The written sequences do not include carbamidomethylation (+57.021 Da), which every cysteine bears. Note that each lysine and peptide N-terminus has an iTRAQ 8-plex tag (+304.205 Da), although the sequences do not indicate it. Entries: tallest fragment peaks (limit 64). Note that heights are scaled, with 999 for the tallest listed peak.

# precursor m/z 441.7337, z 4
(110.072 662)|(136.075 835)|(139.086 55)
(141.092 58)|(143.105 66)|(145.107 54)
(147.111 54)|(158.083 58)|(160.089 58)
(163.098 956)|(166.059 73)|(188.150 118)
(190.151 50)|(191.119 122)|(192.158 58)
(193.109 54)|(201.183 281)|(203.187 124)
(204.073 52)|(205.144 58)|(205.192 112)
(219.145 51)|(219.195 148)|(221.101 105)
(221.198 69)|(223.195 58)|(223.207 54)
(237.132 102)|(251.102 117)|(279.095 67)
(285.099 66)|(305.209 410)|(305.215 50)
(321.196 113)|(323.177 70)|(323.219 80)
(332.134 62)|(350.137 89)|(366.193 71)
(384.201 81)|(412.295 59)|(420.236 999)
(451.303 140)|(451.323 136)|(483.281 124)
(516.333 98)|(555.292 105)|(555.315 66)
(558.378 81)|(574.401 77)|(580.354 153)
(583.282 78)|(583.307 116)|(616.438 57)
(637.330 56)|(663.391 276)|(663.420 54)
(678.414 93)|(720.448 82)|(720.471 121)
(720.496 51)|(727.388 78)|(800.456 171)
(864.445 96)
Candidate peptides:
  DYAFVHM(+15.99)EK | confident
Mods: oxidation on M7
Elemental formula: C66[13C]14H122N18[15N]2O22S
Monoisotopic mass: 1762.9174 Da
Mass error: -6.6 ppm
Explained intensity: 39%
Backbone bonds with an ion: 4 of 8
From protein: RRM domain-containing protein (RBM14, A0ABI8ARP5)
Position in protein: 113-121
Order not shown by the fragments: Y2-V5, E8-K9
Assignments: b1 at 420.236 | imm Y at 136.075 | imm H at 110.072 | tag ion at 305.209 | y3-CH4SO at 663.391 | y2 at 580.354 | y4 at 864.445 | internal-FVH at 384.201 | y3 at 727.388

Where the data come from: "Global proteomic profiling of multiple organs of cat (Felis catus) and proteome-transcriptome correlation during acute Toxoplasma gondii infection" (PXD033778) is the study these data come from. Taxon: Felis catus. Cats were orally infected with Toxoplasma gondii PRU cysts or given PBS, and six organs were harvested on day 7 post-infection. iTRAQ 8-plex proteomics compared infected and control cats in each organ. Sample details: time: 7 days post-infection. Cleavage enzyme: trypsin. Acquisition was done on TripleTOF 5600.